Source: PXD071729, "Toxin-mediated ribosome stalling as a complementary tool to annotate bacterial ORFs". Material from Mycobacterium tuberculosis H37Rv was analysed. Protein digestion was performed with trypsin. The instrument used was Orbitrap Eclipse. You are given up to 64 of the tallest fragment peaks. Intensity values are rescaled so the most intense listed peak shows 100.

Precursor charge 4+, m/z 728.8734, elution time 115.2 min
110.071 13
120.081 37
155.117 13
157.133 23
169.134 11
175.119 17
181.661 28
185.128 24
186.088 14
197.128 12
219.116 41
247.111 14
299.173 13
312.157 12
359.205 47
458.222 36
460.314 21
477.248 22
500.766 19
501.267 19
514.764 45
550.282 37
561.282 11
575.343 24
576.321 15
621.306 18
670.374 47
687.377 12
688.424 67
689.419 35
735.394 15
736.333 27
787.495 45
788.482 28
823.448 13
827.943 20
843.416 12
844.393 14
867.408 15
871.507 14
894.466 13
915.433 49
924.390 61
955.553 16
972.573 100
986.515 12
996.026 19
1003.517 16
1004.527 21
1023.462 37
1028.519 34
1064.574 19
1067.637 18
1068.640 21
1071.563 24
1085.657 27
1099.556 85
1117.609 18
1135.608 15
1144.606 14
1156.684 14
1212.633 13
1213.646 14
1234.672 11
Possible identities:
1. M(ox)VEAGFATVEDVDKAVVAGLSHPMGPLR: fairly high
Modifications: oxidation on M1
Molecular formula: C127H206N34O40S2
Intensity explained: 18%
Cleavages seen: 9 of 27
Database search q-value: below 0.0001
Protein match: 3-hydroxybutyryl-CoA dehydrogenase (fadB2, P9WNP7)
Organism: Mycobacterium tuberculosis
Neutral mass: 2911.464 Da
Residues whose order the peaks leave open: M1-V2, E3-V9, E10-V16, G19-L20, S21-H22, P23-G25, P26-L27
Interpreted peaks: 175.119 [y1] | 670.374 [y6] | 894.466 [y8] | 1064.574 [y10] | 1135.608 [y11] | 1234.672 [y12] | 996.026 [y19 2+] | 247.111 [b2] | 843.416 [b25 3+] | 1117.609 [y11-H2O] | 312.157 [b3-CH4SO] | 219.116 [a2] | 110.071 [H immonium] | 120.081 [F immonium]
Probable second peptide in the scan: FEQRPGEALALGQVLDTLVK, 3+, precursor 728.74. Ions: 460.314 [y4] | 561.282 [b4] | 575.343 [y5] | 688.424 [y6] | 787.495 [y7] | 844.393 [b7] | 915.433 [b8] | 972.573 [y9] | 1028.519 [b9] | 1085.657 [y10] | 1099.556 [b10] | 1212.633 [b11]